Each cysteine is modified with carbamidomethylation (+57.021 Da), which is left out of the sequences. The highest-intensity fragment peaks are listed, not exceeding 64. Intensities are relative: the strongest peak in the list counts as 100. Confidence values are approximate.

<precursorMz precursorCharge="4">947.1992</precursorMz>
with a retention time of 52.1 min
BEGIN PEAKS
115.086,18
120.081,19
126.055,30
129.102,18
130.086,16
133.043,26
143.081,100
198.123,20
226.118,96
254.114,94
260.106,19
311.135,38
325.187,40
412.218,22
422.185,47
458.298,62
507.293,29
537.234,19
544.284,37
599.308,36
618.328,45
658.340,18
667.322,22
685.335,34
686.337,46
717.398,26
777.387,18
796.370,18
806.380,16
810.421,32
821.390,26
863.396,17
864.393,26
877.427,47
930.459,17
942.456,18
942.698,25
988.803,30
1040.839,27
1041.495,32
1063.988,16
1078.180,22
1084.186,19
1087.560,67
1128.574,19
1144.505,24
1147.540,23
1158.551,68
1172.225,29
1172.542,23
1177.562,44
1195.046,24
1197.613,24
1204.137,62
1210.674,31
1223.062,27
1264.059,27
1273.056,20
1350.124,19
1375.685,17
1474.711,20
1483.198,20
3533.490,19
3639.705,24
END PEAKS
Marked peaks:
458.298,y4+
618.328,y5+
717.398,y6+
877.427,y7+
1087.560,y9+
544.284,y9++
1474.711,y12+
806.380,y13++
1144.505,y18++
988.803,y24+++
1040.839,y25+++
1158.551,y28+++
226.118,b2+
1350.124,b22++
3639.705,b30+
129.102,y1-H2O+
130.086,y1-NH3+
1264.059,y20-NH3++
1147.540,b19-H2O++
198.123,a2+
942.698,parent-H2O++++
133.043,imm. C(cam)
Sequence: PQSPQQRPPLLQQCCNELHQ[+0.9840]EEPLCVCPTLK, leaning / PQSPQ[+0.9840]QRPPLLQQCCNELHQEEPLCVCPTLK, doubtful
The peaks do not settle the modification site.

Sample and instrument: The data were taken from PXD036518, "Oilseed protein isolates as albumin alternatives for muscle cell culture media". Sample details: organism: Brassica napus; material: rapeseed protein isolate; extract: alkaline extraction, acid precipitation, soluble at pH 7.2, ultrafiltration 3 kDa. Proteins were digested with trypsin. Data were collected with HCD fragmentation on Orbitrap Exploris 480.